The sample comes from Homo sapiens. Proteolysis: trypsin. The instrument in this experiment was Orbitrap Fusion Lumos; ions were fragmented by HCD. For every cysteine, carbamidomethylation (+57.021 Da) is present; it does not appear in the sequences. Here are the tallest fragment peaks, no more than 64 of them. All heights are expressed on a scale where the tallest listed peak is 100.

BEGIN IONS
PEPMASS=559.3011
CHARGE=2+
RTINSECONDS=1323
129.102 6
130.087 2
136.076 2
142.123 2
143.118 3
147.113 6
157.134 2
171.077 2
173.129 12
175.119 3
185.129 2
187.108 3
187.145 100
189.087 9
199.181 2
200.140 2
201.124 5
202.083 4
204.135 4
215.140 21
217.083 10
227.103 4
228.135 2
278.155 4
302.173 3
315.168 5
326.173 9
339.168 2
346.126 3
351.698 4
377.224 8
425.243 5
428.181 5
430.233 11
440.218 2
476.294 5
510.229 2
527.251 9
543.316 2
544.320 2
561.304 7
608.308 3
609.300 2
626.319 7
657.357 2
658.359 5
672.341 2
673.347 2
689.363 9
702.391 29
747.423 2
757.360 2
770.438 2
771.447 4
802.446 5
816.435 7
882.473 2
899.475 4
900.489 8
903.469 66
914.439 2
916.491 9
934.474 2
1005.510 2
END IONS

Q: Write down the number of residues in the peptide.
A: Length: 10 residues.

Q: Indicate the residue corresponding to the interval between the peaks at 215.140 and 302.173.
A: The gap comes to 87.033. The residue that fits is serine (S), residue mass 87.032.

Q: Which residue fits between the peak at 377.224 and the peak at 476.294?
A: The difference is 99.070, which corresponds to valine (V), residue mass 99.068.

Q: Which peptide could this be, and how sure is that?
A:
1. TISNPEVVMK | 0.99

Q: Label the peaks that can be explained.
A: 129.10 = y1-H2O, 130.09 = y1-NH3, 147.11 = y1, 173.13 = int(IS-CO), 187.15 = a2, 201.12 = int(IS), 202.08 = int(SN), 215.14 = b2, 227.10 = int(PE), 278.16 = y2, 302.17 = b3, 315.17 = int(ISN), 326.17 = int(PEV), 351.70 = y6^2, 377.22 = y3, 425.24 = int(PEVV), 428.18 = int(SNPE), 440.22 = int(NPEV), 476.29 = y4, 702.39 = y6, 816.44 = y7, 903.47 = y8

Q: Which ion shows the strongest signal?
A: What appears at m/z 187.145 is a2, namely the first 2 residues (TI), charge 1+, minus CO.

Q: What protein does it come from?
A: Afadin (AFDN, P55196), residues 214 to 223.